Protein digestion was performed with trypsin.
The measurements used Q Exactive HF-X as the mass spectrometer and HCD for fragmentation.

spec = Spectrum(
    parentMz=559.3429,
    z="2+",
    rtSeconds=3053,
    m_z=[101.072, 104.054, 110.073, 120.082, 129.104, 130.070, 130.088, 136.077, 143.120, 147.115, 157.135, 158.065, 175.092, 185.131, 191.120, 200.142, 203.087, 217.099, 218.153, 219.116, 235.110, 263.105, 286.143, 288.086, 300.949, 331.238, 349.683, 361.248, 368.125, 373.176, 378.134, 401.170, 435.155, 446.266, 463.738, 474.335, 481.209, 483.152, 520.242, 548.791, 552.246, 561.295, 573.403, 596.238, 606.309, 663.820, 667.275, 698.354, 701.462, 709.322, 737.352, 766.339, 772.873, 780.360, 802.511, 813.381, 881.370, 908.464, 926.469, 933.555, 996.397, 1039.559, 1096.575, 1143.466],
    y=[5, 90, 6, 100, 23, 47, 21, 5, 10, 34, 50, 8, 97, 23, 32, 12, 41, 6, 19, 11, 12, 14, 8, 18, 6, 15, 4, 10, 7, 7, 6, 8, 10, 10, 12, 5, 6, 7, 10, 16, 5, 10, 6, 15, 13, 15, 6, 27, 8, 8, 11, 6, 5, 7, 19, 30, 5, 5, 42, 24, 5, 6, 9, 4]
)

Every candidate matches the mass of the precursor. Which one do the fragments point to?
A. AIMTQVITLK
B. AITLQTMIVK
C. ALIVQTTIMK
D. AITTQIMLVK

A: AIMTQVITLK.

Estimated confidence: 0.99
Fragment assignments: imm(Q) = 101.072, imm(M) = 104.054, y1-H2O = 129.104, y1-NH3 = 130.088, y1 = 147.115, a2 = 157.135, b2 = 185.131, y3 = 361.248, y4 = 474.335, y5 = 573.403, y6 = 701.462, y7 = 802.511, y8 = 933.555